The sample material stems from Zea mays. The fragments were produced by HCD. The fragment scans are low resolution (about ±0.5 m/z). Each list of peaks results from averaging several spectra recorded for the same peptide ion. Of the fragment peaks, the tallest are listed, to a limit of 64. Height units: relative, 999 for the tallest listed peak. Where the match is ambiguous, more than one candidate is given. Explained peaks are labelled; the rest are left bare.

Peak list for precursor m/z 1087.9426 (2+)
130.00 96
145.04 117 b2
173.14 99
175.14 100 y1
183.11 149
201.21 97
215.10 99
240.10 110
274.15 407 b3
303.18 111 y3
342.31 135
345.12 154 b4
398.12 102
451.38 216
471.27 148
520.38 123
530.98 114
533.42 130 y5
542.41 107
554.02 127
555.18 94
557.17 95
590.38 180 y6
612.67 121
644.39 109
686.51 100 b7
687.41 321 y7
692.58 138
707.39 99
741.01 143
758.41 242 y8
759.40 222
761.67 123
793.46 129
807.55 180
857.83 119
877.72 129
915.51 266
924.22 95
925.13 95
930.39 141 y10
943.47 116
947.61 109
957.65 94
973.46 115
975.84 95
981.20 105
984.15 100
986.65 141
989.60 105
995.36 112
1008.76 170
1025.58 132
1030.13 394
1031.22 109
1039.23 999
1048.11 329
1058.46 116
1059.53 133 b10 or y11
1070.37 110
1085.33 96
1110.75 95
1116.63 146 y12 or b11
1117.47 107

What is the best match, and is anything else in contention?
SGEAPIMEEDGEGDAPGDDAGR
Probability: 0.99

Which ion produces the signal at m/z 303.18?
The m/z 303.18 peak is y3, meaning the last 3 residues (AGR), charge 1+.